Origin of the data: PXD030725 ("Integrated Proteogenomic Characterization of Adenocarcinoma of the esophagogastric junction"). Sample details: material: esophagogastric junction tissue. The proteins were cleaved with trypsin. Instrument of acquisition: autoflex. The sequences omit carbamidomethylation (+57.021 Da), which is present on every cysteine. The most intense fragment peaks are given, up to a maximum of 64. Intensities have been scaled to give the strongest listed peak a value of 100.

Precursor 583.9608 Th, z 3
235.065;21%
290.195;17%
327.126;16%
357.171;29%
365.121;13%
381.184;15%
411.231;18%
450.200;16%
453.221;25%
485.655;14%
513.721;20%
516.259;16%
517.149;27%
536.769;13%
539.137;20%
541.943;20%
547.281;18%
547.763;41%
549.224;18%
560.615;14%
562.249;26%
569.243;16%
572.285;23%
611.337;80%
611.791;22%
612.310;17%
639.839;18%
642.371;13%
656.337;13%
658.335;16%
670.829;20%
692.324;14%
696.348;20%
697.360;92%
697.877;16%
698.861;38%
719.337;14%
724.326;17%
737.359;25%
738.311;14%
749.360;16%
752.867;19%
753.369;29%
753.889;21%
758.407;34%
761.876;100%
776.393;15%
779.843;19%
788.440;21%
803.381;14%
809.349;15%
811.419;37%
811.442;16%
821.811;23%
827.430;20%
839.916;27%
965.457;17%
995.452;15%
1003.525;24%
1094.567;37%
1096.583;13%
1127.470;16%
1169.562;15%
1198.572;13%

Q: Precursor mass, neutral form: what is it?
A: Result 1748.861 Da; calc: (m/z − 1.00728) × 3.

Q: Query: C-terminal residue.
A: K, that is, lysine.

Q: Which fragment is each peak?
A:
411.23 y3 +YTK
611.34 y5 +TV
758.41 y6 +F
547.28 y9(2+) +PTH
639.84 y11(2+) +GK
697.36 y12(2+) +N(+0.98)
761.88 y13(2+) +E
811.42 y14(2+) +V
839.92 y15(2+) +G
357.17 b4
752.87 y13-18(2+)
753.37 y13-17(2+)
737.36 b8-17
611.79 b12-18(2+)

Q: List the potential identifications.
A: AGVEN(+0.98)GKPTHFTVYTK, 98%

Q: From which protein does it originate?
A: Filamin-B (FLNB, O75369), residues 858 to 873.